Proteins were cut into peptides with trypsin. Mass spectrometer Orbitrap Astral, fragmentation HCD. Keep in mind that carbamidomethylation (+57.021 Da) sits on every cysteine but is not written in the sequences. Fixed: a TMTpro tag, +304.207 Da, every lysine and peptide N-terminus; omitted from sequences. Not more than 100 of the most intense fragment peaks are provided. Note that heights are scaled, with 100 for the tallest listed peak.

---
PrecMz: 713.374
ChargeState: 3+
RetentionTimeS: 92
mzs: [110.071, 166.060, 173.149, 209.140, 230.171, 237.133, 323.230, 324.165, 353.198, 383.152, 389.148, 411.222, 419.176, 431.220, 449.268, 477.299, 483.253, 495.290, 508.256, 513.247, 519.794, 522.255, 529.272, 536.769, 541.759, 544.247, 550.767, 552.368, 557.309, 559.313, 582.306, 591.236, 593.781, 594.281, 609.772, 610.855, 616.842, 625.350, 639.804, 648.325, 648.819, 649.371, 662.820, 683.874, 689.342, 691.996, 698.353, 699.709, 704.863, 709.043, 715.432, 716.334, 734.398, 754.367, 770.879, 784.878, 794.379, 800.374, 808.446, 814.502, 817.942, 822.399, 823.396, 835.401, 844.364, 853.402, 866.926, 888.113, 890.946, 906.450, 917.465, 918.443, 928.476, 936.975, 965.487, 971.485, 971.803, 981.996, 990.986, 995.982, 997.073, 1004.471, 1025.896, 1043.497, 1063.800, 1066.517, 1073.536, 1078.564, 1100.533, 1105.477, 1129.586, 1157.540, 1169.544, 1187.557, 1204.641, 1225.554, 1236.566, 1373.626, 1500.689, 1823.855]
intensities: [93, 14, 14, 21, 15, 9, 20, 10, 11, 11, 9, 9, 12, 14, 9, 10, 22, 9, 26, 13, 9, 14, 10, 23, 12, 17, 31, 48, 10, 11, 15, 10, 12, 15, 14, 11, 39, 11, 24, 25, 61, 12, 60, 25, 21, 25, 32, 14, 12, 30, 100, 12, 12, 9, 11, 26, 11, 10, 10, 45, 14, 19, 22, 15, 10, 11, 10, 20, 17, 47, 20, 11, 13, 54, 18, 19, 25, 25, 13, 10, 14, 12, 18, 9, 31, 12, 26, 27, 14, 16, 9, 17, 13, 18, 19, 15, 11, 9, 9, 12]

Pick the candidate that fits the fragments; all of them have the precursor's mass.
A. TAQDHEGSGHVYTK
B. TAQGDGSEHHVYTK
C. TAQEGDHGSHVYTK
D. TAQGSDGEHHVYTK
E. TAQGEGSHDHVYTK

The answer is C, TAQEGDHGSHVYTK.

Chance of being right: 0.99
Fragment annotation: {"110.071": "imm H", "324.165": "int. SHV", "419.176": "int. HGSH", "477.299": "b(2)", "513.247": "b(7)-H2O++", "519.794": "y(6)++", "522.255": "b(7)++", "541.759": "b(8)-H2O++", "550.767": "b(8)++", "552.368": "y(2)", "594.281": "b(9)++", "616.842": "y(8)++", "662.820": "b(10)++", "715.432": "y(3)", "734.398": "b(4)", "784.878": "b(12)-H2O++", "814.502": "y(4)", "822.399": "y(12)-H2O++", "835.401": "b(13)-H2O++", "866.926": "y(13)++", "906.450": "b(6)", "1043.497": "b(7)", "1078.564": "y(7)-NH3", "1100.533": "b(8)", "1169.544": "b(9)-H2O", "1187.557": "b(9)"}